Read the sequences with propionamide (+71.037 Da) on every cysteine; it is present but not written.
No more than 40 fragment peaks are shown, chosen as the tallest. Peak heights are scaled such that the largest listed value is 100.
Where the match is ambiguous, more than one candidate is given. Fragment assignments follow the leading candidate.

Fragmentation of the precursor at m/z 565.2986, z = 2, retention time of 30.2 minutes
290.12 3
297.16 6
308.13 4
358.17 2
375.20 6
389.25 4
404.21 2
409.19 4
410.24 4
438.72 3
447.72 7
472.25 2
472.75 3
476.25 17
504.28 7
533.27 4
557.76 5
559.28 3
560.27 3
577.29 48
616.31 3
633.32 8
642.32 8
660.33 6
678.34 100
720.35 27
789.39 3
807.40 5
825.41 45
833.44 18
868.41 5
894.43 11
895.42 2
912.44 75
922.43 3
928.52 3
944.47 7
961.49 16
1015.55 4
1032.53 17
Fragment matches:
| m/z | ion |
|---|---|
| 389.25 | y3 |
| 504.28 | y4 |
| 633.32 | y5 |
| 720.35 | y6 |
| 833.44 | y7 |
| 961.49 | y8 |
| 1032.53 | y9 |
| 297.16 | b3 |
| 410.24 | b4 |
| 944.47 | y8-NH3 |
| 472.25 | y8-H2O²⁺ |
Interpretation: PAQLSEDITR
Reliability: 0.99
Elemental formula: C47H80N14O18 | Monoisotopic mass: 1128.5775 Da | Matched intensity: 23% | Protein's organism: Homo sapiens | Measured neutral mass: 1128.583 Da

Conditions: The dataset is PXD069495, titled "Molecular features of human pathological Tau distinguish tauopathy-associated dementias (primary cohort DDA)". Source species: Homo sapiens. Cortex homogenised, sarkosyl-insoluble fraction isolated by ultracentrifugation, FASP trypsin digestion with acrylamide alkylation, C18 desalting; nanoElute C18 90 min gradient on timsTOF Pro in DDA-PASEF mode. Sample conditions: material: cerebral cortex; clinical group: chronic traumatic encephalopathy; extract: sarkosyl-insoluble fraction. enzyme=trypsin. What were the spectra measured on? timsTOF Pro.